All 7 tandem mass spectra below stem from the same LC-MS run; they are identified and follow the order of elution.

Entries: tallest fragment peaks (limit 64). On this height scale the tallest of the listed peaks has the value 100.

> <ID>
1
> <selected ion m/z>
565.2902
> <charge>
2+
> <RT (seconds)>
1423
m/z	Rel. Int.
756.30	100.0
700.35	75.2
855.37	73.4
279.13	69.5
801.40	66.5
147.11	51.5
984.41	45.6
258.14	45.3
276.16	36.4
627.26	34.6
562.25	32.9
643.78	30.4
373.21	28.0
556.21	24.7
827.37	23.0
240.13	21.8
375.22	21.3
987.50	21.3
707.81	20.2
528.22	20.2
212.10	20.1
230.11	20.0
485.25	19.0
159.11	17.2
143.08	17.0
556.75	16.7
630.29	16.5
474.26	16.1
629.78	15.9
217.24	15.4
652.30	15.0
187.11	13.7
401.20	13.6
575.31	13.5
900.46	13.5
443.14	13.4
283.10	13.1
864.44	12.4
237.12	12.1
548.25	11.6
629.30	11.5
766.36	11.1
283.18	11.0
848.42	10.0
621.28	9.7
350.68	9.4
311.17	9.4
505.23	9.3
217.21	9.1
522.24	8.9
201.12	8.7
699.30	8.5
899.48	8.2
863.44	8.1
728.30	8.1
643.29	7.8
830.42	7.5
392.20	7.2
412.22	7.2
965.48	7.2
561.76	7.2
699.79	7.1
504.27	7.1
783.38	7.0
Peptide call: AASVTPETPEK
Reliability: 99%
Modified residues: none
Calculated monoisotopic mass: 1128.5663 Da
Organism: Bos taurus
Assigned peaks:
143.08	b2
147.11	y1
212.10	b3-H2O
230.11	b3
258.14	y2-H2O
276.16	y2
311.17	b4-H2O
350.68	y6²⁺
373.21	y3
392.20	y7-H2O²⁺
401.20	y7²⁺
412.22	b5-H2O
474.26	y4
485.25	y9-H2O²⁺
700.35	y6
783.38	y7-H2O
801.40	y7
900.46	y8
987.50	y9

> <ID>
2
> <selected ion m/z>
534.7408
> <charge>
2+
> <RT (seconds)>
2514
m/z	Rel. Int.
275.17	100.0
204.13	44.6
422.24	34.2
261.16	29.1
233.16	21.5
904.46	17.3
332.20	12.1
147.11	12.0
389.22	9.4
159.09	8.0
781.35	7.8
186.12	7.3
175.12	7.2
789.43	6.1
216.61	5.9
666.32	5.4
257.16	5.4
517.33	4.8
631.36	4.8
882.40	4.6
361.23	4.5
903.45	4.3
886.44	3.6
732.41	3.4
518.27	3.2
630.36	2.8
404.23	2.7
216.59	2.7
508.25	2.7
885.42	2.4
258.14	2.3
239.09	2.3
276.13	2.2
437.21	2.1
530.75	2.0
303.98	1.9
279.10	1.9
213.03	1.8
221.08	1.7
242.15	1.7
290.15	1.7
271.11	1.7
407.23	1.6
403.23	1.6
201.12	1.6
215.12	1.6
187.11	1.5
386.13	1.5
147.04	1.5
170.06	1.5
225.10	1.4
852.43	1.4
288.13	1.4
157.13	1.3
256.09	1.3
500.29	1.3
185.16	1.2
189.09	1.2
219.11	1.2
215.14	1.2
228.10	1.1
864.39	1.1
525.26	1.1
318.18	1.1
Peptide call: WTDGTAFDR
Reliability: 90%
Modified residues: none
Calculated monoisotopic mass: 1067.4672 Da
Organism: Bos taurus
Assigned peaks:
159.09	Imm-W
175.12	y1
288.13	b2
290.15	y2
437.21	y3
508.25	y4
666.32	y6
781.35	y7
864.39	y8-H2O
882.40	y8

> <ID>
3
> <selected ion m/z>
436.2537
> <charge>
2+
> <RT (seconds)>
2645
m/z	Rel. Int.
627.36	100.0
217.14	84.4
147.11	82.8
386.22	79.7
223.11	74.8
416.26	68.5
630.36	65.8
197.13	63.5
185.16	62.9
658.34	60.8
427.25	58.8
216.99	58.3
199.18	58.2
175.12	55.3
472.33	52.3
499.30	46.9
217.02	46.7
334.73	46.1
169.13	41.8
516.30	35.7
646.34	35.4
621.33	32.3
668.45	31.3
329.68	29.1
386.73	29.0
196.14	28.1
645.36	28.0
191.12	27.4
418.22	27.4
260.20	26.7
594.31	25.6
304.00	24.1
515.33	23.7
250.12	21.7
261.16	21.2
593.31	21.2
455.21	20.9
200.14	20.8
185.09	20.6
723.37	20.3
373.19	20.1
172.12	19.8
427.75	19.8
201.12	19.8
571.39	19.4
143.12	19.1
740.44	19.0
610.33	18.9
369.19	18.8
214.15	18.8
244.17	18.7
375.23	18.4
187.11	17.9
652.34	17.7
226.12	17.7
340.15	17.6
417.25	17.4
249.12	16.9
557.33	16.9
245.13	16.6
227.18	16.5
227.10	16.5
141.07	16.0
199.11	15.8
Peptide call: QLDVGLAR
Reliability: 90%
Modified residues: none
Calculated monoisotopic mass: 870.4923 Da
Organism: Bos taurus
Assigned peaks:
175.12	y1
214.15	a2
340.15	b3-NH3
416.26	y4
427.25	parent-H2O²⁺
515.33	y5
630.36	y6

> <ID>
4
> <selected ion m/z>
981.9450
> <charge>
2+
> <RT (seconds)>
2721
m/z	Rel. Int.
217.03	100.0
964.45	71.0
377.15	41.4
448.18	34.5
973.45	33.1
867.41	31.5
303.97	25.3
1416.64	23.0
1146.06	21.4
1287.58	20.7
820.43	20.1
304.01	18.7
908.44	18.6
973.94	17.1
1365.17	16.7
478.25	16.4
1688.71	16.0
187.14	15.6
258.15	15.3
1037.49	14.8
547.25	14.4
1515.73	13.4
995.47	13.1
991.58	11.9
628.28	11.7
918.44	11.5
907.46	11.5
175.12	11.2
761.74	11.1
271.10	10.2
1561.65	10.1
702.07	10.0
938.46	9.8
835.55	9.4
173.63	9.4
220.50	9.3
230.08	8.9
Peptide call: NDFAVESYENREAYQK
Reliability: 99%
Modified residues: none
Calculated monoisotopic mass: 1961.8755 Da
Assigned peaks:
230.08	b2
258.15	y2-NH3
377.15	b3
448.18	b4
547.25	b5
867.41	y14²⁺
908.44	y7
1037.49	y8
1287.58	y10
1416.64	y11
1688.71	b14

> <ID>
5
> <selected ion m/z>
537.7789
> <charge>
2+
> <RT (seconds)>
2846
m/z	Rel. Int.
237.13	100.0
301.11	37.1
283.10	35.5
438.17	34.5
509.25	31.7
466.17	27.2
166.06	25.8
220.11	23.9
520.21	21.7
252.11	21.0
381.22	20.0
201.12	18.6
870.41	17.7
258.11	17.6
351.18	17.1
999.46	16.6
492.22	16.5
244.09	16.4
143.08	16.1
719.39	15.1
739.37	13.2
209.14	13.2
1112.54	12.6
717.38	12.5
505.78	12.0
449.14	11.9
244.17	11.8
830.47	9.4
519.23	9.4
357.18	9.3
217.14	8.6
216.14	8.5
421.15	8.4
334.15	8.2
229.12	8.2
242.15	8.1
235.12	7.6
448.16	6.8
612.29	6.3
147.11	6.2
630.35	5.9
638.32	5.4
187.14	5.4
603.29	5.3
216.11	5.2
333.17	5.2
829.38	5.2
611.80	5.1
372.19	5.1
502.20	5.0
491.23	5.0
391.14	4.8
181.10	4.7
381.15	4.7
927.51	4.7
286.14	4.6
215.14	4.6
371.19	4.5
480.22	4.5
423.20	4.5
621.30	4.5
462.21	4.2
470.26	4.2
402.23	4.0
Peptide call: M(+15.99)PSLDISAPK
Reliability: 90%
Modified residues: oxidation on M1
Calculated monoisotopic mass: 1073.5427 Da
Organism: Bos taurus
Assigned peaks:
147.11	y1
181.10	b2-CH4SO
244.17	y2
402.23	y4
505.78	parent-CH4SO²⁺
630.35	y6
927.51	y9
Likely also present: AADLQLEMTQEPHK/3 at m/z 537.60, with b2 143.08, b3 258.11, b4 371.19, y3 381.22, y5 638.32, y6 739.37, y7 870.41, y8 999.46, y9 1112.54

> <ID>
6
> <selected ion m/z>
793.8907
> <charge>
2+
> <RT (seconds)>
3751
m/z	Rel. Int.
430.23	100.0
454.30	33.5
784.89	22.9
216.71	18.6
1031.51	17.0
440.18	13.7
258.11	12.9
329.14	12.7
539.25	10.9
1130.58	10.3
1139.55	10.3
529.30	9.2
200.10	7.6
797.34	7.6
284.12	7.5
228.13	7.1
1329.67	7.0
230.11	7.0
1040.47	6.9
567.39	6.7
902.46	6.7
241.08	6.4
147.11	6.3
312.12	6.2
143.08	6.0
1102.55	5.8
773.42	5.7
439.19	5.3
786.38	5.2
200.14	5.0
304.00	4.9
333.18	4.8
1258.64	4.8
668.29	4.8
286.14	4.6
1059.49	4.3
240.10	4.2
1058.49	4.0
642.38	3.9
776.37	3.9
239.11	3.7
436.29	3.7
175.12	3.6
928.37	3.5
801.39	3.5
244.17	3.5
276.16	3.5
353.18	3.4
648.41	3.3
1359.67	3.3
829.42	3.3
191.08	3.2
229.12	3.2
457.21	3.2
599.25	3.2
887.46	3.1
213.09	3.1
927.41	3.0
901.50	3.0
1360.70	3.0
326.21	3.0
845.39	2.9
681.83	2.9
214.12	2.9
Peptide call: QEAQVEEMLVPGEK
Reliability: 99%
Modified residues: none
Calculated monoisotopic mass: 1585.7658 Da
Organism: Bos taurus
Assigned peaks:
147.11	y1
200.10	AQ internal
200.14	QV-CO internal
228.13	QV internal
229.12	VE internal
230.11	a2
240.10	b2-H2O
241.08	b2-NH3
258.11	b2
276.16	y2
284.12	PGE internal
312.12	b3-NH3
329.14	b3
333.18	y3
430.23	y4
439.19	b4-H2O
440.18	b4-NH3
457.21	b4
529.30	y5
539.25	b5-NH3
642.38	y6
668.29	b6-NH3
773.42	y7
784.89	parent-H2O²⁺
797.34	b7-NH3
902.46	y8
927.41	b8-H2O
928.37	b8-NH3
1031.51	y9
1040.47	b9-H2O
1058.49	b9
1059.49	b9 iso1
1130.58	y10
1139.55	b10-H2O
1258.64	y11
1329.67	y12

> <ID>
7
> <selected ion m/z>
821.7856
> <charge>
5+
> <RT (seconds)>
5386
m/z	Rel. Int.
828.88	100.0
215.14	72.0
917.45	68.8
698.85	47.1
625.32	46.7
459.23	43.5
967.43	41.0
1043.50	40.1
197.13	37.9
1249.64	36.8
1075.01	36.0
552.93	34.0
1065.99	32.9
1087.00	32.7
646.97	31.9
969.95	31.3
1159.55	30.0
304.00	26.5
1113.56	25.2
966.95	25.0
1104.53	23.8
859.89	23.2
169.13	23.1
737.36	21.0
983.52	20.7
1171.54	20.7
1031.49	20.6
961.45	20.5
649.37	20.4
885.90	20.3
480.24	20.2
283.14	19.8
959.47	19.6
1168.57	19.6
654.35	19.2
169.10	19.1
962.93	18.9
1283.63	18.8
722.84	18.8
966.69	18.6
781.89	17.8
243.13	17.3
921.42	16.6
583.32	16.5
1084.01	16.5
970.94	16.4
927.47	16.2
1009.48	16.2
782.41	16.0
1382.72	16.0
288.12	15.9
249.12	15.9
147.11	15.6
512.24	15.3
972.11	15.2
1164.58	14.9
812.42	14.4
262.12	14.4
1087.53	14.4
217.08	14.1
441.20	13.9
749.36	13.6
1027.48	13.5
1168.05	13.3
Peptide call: EISEAFASTGFDRHTSPVFSPANPDSSVEDC(+57.02)LAHLGEK
Reliability: 90%
Modified residues: carbamidomethylation on C31
Calculated monoisotopic mass: 4103.8807 Da
Organism: Bos taurus
Assigned peaks:
147.11	y1
169.10	PA internal
169.13	PV-CO internal
197.13	PV internal
215.14	a2
217.08	SE internal
243.13	b2
283.14	PAN internal
288.12	SEA internal
441.20	b4-H2O
512.24	b5-H2O
552.93	y15³⁺
583.32	y5
646.97	y18³⁺
654.35	y6
722.84	y13²⁺
828.88	y15²⁺
859.89	b16-H2O²⁺
885.90	y16²⁺
921.42	y17²⁺
927.47	y8
961.45	y18-NH3²⁺
966.95	b18²⁺
969.95	y18²⁺
1031.49	b19-H2O²⁺
1075.01	b20-H2O²⁺
1084.01	b20²⁺
1087.00	y20²⁺
1159.55	b22-NH3²⁺
1168.05	b22²⁺
1171.54	y10

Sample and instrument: The sample under study is from Bos taurus. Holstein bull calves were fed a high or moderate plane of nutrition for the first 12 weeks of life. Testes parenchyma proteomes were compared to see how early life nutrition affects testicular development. Testis tissue homogenized, digested with PreOmics iST kit; label-free DDA on Q Exactive HF-X with M-Class UPLC, C18 column, 85 min gradient. Recorded for this sample: material: testes parenchyma. Digestion was done with trypsin. Spectra were acquired by HCD fragmentation.